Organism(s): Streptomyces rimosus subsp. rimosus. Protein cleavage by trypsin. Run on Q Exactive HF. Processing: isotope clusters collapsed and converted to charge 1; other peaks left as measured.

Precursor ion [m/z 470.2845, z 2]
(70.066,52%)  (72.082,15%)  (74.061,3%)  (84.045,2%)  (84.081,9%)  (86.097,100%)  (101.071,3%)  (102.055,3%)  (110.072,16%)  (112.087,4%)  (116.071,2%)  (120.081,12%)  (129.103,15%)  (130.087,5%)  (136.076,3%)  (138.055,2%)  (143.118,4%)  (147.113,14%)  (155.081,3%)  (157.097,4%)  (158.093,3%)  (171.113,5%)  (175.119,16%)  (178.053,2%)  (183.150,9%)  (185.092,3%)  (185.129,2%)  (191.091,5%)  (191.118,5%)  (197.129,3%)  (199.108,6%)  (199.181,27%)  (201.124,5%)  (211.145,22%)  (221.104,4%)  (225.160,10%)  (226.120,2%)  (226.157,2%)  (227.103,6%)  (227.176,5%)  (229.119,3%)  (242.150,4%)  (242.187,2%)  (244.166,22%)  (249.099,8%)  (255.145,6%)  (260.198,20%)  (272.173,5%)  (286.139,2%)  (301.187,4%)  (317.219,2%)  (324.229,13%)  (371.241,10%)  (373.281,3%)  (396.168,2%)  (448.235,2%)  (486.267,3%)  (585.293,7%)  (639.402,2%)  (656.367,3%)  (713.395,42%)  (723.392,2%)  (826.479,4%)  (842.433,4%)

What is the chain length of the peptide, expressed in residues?
It has 9 residues.

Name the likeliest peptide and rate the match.
LLGGLDVPR (0.99)

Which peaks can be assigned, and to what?
175.119 = y1, 272.173 = y2, 371.241 = y3, 486.267 = y4, 656.367 = y6, 713.395 = y7, 826.479 = y8, 227.176 = b2, 158.093 = y1-NH3, 255.145 = y2-NH3, 199.181 = a2, 143.118 = int LG-CO, 171.113 = int LG, 197.129 = int VP, 201.124 = int LD-CO, 229.119 = int LD, 286.139 = int GLD, 70.066 = immonium P, 72.082 = immonium V, 86.097 = immonium L/I, 112.087 = immonium R-NH3

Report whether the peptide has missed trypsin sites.
Count: 0.

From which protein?
Cocaine esterase (cocE2, A0ABY3YVW6), residues 255 to 263.